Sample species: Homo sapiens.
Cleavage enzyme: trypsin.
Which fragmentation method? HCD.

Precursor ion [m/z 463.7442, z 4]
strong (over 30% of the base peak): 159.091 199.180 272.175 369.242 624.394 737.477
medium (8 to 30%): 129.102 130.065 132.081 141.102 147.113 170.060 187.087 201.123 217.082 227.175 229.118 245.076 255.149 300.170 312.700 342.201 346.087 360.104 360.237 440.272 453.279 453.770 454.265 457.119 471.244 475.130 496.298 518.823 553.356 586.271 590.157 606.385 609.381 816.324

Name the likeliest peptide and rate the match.
LLDEDDDLWIALRHK
Conf.: 99%

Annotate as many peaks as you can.
y1-H2O at 129.10 | y1 at 147.11 | imm W at 159.09 | a2 at 199.18 | int(LD-CO) at 201.12 | int(DE-CO) at 217.08 | b2 at 227.18 | int(LD) at 229.12 | int(DE) at 245.08 | int(LW-CO) at 272.18 | int(LW) at 300.17 | y5^2 at 312.70 | b3 at 342.20 | int(DDD) at 346.09 | int(DED) at 360.10 | y6^2 at 369.24 | y3 at 440.27 | y7-NH3^2 at 453.77 | b4 at 471.24 | int(DEDD) at 475.13 | y8^2 at 518.82 | y4 at 553.36 | b5 at 586.27 | y5 at 624.39 | y6 at 737.48 | b7 at 816.32

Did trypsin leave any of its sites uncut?
Cleavage was missed after R13, for a total of 1.

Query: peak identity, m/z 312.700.
It is y5^2 at m/z 312.700: the last 5 residues (ALRHK), charge 2+.

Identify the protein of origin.
Syntaxin-binding protein 1 (STXBP1, P61764), residues 280 to 294.

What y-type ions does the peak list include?
y1, y3, y4, y5, y6 and y8.